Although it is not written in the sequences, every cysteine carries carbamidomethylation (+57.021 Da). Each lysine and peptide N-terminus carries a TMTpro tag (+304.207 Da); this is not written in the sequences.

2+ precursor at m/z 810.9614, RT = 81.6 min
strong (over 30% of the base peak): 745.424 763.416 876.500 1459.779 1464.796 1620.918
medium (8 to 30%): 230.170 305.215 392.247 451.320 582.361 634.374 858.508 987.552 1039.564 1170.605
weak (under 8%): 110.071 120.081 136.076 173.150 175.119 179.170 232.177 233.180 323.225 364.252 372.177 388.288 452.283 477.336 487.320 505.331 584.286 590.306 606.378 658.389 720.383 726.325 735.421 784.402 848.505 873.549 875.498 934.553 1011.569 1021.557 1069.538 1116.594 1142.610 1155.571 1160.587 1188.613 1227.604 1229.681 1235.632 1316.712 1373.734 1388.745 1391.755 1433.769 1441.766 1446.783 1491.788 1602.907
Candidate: SLEEIYMK [99%]
PTMs: only the fixed ones | Chemical formula: C61[13C]14H123N11[15N]4O21S | Mass error: -0.4 ppm | Backbone bonds with an ion: 7 of 7 | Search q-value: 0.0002 | Source protein: Protein IMPACT (Impact, Q5GFD9) | Taxon: Rattus norvegicus | Observed mass: 1619.908 Da | Order taken from the database: none
Peak labels: 136.076 (imm Y) | 305.215 (cleaved tag) | 364.252 (a1) | 372.177 (int LEE) | 392.247 (b1) | 451.320 (y1) | 477.336 (a2) | 487.320 (b2-H2O) | 505.331 (b2) | 582.361 (y2) | 606.378 (a3) | 634.374 (b3) | 735.421 (a4) | 745.424 (y3) | 763.416 (b4) | 848.505 (a5) | 858.508 (y4) | 876.500 (b5) | 987.552 (y5) | 1011.569 (a6) | 1021.557 (b6-H2O) | 1039.564 (b6) | 1116.594 (y6) | 1142.610 (a7) | 1170.605 (b7) | 1229.681 (y7) | 1620.918 (parent)

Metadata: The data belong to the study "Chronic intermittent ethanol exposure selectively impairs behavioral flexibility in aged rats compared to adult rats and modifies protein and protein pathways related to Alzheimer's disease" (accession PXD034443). organism=Rattus norvegicus. The protein sample was treated with trypsin for digestion. Data acquired on Q Exactive HF.